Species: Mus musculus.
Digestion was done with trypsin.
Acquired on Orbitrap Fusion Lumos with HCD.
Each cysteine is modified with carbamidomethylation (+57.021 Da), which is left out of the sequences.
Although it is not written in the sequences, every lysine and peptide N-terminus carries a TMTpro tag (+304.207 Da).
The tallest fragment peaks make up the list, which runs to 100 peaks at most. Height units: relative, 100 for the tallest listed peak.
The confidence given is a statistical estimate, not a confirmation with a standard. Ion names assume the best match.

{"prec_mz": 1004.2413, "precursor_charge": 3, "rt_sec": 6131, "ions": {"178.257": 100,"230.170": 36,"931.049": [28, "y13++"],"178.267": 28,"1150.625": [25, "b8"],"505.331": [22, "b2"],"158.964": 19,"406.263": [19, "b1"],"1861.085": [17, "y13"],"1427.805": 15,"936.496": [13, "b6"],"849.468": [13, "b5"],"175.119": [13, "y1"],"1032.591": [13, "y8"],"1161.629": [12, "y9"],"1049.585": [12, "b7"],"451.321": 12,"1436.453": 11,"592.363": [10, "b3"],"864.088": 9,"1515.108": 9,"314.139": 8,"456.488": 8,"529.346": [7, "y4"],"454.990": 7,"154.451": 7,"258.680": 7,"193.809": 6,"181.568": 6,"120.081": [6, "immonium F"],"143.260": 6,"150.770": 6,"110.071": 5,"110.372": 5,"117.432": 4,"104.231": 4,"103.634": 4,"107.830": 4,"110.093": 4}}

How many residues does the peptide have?
Its length is 21 residues.

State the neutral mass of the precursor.
The calculation (m/z − 1.00728) × 3 returns 3009.702 Da.

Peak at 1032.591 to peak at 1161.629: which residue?
They sit 129.038 apart, and that matches glutamate (E) (residue mass 129.043).

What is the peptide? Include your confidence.
TVSQESLTPGKLEINFEQLLR
Reliability: 0.99

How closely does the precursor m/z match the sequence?
The mass error is +0.8 ppm, as the calculated m/z is 1004.2405.

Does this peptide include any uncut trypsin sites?
1 (after K11).